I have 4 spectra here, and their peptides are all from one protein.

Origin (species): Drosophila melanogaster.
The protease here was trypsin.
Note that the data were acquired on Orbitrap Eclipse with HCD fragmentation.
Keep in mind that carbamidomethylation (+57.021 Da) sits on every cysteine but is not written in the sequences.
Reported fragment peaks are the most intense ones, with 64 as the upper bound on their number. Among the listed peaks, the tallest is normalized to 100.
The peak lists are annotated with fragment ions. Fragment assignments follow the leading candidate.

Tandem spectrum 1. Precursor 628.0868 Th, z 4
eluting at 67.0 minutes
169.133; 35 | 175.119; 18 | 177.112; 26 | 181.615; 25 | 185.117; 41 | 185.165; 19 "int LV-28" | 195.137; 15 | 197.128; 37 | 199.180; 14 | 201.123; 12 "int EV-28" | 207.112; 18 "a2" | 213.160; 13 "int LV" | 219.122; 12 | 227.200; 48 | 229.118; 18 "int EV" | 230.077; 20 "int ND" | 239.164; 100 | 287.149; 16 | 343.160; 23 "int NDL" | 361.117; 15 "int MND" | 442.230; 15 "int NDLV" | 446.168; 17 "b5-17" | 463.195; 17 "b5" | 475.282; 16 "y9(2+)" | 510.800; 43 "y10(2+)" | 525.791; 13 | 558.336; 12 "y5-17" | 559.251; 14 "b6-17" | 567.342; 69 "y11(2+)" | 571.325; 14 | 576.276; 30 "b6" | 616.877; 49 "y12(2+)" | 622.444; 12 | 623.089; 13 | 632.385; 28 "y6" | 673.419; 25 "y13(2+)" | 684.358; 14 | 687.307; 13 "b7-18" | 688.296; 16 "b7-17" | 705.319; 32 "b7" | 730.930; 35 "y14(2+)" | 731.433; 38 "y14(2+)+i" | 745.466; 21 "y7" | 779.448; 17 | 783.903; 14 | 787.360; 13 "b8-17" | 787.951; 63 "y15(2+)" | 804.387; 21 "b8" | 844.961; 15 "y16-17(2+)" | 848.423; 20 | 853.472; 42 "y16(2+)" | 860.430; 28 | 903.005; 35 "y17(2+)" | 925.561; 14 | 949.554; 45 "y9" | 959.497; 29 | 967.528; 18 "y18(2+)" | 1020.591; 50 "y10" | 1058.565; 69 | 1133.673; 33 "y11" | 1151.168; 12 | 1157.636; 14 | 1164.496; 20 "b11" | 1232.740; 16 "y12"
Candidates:
  FSGGNLEVMNDLVLAGFLGRKSGK (prob. 99%)

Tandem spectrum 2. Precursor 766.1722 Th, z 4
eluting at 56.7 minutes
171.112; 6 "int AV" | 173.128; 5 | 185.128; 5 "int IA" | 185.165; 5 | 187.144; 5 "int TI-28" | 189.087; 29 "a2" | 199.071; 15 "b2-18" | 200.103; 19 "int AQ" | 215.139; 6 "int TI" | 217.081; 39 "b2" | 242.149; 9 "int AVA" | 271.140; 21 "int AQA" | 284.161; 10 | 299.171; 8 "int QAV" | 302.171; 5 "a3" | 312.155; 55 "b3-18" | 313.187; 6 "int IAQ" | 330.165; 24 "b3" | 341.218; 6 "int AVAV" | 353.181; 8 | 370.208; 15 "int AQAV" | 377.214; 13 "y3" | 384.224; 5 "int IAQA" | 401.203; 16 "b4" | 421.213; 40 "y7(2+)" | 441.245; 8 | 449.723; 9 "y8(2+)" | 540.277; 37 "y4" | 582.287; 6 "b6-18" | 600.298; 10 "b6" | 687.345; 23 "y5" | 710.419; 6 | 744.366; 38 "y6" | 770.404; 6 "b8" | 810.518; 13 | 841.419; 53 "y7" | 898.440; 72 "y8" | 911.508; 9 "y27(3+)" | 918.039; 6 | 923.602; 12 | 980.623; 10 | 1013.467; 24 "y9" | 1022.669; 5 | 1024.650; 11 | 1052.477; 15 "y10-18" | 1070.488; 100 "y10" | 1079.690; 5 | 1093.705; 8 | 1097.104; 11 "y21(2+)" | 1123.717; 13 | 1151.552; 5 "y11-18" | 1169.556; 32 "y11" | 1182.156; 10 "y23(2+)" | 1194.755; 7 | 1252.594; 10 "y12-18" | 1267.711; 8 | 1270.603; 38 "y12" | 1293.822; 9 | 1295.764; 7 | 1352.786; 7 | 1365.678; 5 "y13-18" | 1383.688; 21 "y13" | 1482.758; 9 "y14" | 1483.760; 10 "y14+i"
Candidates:
  DTIAQAVAVGLKQGKVVITVGDGPGFYTTR (prob. 99%)

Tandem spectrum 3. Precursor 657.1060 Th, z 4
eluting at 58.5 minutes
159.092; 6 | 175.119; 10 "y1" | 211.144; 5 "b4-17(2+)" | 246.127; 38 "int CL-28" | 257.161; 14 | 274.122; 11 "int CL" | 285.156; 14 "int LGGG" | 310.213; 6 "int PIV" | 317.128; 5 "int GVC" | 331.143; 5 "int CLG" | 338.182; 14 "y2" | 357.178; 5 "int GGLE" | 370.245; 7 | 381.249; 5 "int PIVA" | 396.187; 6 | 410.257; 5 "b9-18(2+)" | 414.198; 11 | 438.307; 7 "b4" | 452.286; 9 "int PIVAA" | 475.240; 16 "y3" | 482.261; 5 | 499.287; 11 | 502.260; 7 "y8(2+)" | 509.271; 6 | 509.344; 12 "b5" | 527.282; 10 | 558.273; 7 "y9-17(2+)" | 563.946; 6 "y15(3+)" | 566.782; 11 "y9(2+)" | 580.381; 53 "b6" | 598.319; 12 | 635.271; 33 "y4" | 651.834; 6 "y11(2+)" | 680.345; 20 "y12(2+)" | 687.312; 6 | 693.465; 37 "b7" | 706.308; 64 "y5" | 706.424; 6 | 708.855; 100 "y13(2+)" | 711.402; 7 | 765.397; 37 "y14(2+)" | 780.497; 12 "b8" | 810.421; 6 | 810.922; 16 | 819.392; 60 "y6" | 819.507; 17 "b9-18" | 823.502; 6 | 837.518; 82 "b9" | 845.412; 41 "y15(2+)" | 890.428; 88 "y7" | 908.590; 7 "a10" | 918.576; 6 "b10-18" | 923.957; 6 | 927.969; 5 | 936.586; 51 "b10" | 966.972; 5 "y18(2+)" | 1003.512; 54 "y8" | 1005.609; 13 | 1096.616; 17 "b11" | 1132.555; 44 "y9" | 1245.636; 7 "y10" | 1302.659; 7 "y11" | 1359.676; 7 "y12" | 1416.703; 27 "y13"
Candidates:
  KPIVAAISGVCLGGGLELALACHYR (prob. 99%)

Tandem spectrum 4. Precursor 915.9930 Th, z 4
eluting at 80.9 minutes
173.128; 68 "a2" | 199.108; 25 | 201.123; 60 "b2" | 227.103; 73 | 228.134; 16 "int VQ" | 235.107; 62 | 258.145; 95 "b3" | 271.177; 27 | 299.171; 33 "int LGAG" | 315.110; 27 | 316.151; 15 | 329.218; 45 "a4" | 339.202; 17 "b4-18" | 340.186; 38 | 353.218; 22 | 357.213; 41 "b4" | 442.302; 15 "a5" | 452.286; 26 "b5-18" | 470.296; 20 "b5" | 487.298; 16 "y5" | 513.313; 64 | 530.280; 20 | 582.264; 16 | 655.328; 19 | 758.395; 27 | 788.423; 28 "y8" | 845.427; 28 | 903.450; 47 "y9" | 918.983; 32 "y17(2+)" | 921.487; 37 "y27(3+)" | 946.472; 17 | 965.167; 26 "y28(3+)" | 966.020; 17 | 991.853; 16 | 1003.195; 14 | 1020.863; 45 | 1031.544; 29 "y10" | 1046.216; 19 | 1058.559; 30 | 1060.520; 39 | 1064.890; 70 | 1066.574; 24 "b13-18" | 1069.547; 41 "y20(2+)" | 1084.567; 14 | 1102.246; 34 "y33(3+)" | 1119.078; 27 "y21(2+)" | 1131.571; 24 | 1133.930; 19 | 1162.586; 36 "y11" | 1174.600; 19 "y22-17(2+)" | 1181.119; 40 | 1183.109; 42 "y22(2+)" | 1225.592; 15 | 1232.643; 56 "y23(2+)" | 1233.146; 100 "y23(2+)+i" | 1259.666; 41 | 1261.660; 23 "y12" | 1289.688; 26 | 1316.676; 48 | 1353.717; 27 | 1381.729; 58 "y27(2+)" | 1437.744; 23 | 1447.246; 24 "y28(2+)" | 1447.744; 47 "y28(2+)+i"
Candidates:
  TVGVLGAGLMGAGIVQVSVDKGYQVVMKDATEAGLAR (prob. 99%)

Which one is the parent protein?
Trifunctional enzyme subunit alpha, mitochondrial (Mtpalpha, Q9V397).

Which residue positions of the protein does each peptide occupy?
KPIVAAISGVCLGGGLELALACHYR (146-170), TVGVLGAGLMGAGIVQVSVDKGYQVVMKDATEAGLAR (375-411), DTIAQAVAVGLKQGKVVITVGDGPGFYTTR (532-561), FSGGNLEVMNDLVLAGFLGRKSGK (623-646).

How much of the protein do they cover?
The peptides cover 116 of the 783 residues, i.e. 15%.